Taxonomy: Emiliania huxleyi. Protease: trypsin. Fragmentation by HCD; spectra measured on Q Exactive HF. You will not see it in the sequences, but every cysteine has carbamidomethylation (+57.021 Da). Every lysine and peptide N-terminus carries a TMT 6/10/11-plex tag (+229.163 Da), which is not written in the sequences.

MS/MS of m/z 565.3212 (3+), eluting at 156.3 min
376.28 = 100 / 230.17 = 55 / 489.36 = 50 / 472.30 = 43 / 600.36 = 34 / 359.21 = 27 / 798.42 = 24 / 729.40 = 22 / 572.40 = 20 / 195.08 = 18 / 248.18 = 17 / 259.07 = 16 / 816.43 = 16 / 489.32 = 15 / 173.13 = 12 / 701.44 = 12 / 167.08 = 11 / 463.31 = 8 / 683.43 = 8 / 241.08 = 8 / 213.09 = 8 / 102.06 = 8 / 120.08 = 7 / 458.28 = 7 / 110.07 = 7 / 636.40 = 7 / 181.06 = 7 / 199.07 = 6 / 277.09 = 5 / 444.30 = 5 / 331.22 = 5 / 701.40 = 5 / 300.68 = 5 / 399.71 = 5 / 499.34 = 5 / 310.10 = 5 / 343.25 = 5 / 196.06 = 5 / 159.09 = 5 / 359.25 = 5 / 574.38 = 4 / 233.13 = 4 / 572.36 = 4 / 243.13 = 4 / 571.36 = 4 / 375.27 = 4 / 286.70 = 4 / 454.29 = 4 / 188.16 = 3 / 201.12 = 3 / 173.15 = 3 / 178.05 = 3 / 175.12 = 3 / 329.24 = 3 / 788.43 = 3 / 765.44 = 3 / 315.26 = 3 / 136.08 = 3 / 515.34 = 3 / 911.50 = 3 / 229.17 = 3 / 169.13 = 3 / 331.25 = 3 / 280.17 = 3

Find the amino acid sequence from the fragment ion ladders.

The 3+ precursor ion, m/z 565.3212, has neutral mass 1692.942 Da.

y ions, from the C-terminus, starting at water plus a proton (19.018):
y1 376.28: +357.26 = K(+229.16)
y2 489.36: +113.08 = L/I
y3 636.40: +147.04 = M(+15.99)
y4 765.44: +129.04 = E
The last y ion falls 928.51 short of MH+, which corresponds to residues not identified by this step

Series: b; read from: N-terminus; start: a proton (1.007):
b1 359.21: +358.20 = E with the terminal +229.16
b2 472.30: +113.09 = L/I
b3 600.36: +128.06 = Q
b4 729.40: +129.04 = E
b5 816.43: +87.03 = S

The complement of y 765.44 lies 113.09 from b 816.43: L/I

Calculated mass 1692.937 Da; matched peptide ELQESIEM(ox)LK. These steps cannot tell L from I.

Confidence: very high
Peak annotations:
  102.06 immonium E
  173.13 SI-CO internal
  201.12 SI internal
  230.17 tag ion
  243.13 IE internal
  259.07 EM(ox)-H2O internal
  277.09 EM(ox) internal
  331.22 a(1)
  359.21 b(1)
  359.25 y(1)-NH3
  376.28 y(1)
  444.30 a(2)
  454.29 b(2)-H2O
  472.30 b(2)
  489.36 y(2)
  572.36 a(3)
  572.40 y(3)-CH4SO
  600.36 b(3)
  636.40 y(3)
  701.40 a(4)
  701.44 y(4)-CH4SO
  729.40 b(4)
  765.44 y(4)
  788.43 a(5)
  798.42 b(5)-H2O
  816.43 b(5)
  911.50 b(6)-H2O